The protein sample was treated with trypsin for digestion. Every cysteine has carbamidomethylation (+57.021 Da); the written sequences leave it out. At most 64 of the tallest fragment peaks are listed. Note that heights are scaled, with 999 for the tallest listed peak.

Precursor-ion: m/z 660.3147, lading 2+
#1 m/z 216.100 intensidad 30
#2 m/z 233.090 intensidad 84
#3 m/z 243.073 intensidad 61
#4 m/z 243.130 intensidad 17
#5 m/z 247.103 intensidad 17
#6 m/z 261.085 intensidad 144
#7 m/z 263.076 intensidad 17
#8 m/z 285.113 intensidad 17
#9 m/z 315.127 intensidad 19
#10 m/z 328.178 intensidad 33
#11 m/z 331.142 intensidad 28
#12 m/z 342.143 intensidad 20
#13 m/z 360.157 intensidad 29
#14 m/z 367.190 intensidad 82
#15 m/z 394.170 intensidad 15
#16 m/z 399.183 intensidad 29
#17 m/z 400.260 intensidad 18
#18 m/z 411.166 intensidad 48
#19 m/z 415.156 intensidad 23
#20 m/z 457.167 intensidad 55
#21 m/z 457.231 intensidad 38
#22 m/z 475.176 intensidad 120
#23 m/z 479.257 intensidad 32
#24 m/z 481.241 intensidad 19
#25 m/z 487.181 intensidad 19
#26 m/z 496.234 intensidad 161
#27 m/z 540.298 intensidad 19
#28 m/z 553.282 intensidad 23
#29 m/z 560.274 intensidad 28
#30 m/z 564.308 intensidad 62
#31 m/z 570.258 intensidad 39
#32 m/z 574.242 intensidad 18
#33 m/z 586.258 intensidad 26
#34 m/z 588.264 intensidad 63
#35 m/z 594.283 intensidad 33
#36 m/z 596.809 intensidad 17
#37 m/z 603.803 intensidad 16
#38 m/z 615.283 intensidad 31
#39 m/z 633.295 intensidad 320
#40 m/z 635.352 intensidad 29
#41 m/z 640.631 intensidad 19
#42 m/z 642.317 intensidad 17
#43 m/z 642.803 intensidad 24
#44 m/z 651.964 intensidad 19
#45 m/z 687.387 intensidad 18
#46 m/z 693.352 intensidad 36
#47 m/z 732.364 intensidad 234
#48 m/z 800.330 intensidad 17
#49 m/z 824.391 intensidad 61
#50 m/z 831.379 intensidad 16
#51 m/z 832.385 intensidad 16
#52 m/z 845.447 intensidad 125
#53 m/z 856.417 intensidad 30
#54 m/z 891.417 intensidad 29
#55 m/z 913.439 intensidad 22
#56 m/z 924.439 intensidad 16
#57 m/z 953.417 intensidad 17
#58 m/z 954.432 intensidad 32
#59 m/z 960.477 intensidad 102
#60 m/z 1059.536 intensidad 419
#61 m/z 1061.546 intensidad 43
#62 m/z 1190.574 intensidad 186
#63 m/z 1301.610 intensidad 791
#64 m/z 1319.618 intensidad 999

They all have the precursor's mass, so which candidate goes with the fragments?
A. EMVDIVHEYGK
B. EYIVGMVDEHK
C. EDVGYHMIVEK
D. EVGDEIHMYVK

A
b and y ion matches: 12 for A, 1 for B, 1 for C and 1 for D.

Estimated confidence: very strong
Peaks accounted for: 233.090 is a2, 243.073 is b2-H2O, 261.085 is b2, 342.143 is b3-H2O, 360.157 is b3, 367.190 is y3, 457.167 is b4-H2O, 475.176 is b4, 479.257 is int. IVHE, 496.234 is y4, 570.258 is b5-H2O, 588.264 is b5, 615.283 is y5-H2O, 633.295 is y5, 732.364 is y6, 824.391 is b7, 845.447 is y7, 953.417 is b8, 960.477 is y8, 1059.536 is y9, 1190.574 is y10, 1319.618 is parent